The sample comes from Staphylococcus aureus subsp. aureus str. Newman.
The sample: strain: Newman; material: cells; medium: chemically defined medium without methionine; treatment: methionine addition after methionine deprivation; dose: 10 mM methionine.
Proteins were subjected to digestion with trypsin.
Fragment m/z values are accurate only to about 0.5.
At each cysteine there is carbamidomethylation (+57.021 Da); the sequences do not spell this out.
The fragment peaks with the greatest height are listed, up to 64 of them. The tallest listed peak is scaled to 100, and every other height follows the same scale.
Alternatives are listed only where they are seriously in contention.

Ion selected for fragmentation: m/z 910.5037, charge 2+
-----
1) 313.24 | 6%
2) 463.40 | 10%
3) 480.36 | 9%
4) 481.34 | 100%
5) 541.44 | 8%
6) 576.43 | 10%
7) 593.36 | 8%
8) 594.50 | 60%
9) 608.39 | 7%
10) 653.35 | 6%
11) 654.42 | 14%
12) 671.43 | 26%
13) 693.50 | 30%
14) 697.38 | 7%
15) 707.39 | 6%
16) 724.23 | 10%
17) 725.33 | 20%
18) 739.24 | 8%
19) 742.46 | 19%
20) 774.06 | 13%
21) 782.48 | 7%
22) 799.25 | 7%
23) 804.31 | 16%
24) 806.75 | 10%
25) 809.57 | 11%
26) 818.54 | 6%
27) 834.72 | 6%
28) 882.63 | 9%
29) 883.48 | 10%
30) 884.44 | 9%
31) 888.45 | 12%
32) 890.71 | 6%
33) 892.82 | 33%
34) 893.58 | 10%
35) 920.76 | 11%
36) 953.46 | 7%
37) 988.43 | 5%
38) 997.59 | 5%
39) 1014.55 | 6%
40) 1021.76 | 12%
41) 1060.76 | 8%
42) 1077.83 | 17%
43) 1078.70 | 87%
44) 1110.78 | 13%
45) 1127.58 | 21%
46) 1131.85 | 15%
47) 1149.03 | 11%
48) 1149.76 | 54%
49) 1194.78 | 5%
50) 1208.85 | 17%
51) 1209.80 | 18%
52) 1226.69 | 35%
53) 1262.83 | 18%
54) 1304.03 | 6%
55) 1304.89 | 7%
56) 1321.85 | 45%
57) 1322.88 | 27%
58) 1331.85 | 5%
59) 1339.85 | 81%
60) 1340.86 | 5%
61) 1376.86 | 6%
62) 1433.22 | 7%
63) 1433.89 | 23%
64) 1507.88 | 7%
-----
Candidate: DSAIGNLAGTNIVLPAGTK(+8)
ID confidence: moderate
Close rivals: DSAIGNIAGTNIVLPAGTK(+8) - very low
These differ only by I and L, which have the same mass.
Interpreted peaks (first sequence): 313.24 y3; 463.40 y5-H2O; 481.34 y5; 541.44 b6-NH3; 576.43 y6-H2O; 594.50 y6; 653.35 b7-H2O; 654.42 b7-NH3; 671.43 b7; 693.50 y7; 725.33 b8-NH3; 742.46 b8; 774.06 y16^2; 782.48 b9-NH3; 806.75 y8; 809.57 y17^2; 883.48 b10-NH3; 920.76 y9; 997.59 b11-NH3; 1014.55 b11; 1021.76 y10; 1060.76 y11-H2O; 1078.70 y11; 1127.58 b12; 1149.76 y12; 1226.69 b13; 1262.83 y13; 1321.85 b14-H2O; 1322.88 b14-H2O M+1; 1339.85 b14; 1340.86 b14 M+1; 1376.86 y14; 1433.89 y15; 1507.88 b16